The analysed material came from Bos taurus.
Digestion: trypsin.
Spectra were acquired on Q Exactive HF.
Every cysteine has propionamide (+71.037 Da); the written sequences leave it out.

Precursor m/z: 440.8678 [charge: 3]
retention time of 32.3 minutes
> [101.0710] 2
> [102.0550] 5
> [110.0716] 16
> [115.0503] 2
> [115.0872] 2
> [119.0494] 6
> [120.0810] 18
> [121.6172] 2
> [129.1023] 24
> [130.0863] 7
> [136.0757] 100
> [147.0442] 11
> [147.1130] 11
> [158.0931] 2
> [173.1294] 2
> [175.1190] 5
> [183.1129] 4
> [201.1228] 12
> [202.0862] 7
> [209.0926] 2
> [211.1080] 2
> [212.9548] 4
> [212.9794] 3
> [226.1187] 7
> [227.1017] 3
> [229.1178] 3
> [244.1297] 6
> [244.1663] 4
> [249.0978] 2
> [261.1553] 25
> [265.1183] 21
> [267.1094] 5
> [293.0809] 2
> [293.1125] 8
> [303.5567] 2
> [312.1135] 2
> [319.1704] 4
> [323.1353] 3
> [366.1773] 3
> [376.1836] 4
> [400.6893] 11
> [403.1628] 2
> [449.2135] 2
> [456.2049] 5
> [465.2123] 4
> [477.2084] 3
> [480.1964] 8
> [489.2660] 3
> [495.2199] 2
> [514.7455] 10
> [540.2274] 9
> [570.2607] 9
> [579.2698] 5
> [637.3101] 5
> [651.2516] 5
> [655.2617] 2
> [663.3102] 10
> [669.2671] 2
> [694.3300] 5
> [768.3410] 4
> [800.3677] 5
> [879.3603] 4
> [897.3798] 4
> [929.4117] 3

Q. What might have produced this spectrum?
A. YEVEHCLDNK
Confidence: almost certain

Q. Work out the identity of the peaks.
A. imm. E (102.0550), imm. H (110.0716), y1-H2O (129.1023), y1-NH3 (130.0863), imm. Y (136.0757), y1 (147.1130), internal EV-CO (201.1228), internal EV-H2O (211.1080), internal EV (229.1178), y2-NH3 (244.1297), internal EH-H2O (249.0978), y2 (261.1553), a2 (265.1183), internal EH (267.1094), b2 (293.1125), internal HC (312.1135), internal VEH (366.1773), y3 (376.1836), y6 2+ (400.6893), internal CLD (403.1628), y7-H2O 2+ (456.2049), y7 2+ (465.2123), y4 (489.2660), internal EVEH (495.2199), y8 2+ (514.7455), y9-H2O 2+ (570.2607), y9 2+ (579.2698), y5 (663.3102), y6 (800.3677), y7 (929.4117)

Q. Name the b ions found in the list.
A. b2.

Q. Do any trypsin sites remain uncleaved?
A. None.

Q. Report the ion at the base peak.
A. At m/z 136.0757: imm. Y, corresponding to the immonium ion of tyrosine.

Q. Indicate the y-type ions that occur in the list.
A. y1, y2, y3, y4, y5, y6, y7, y8 and y9.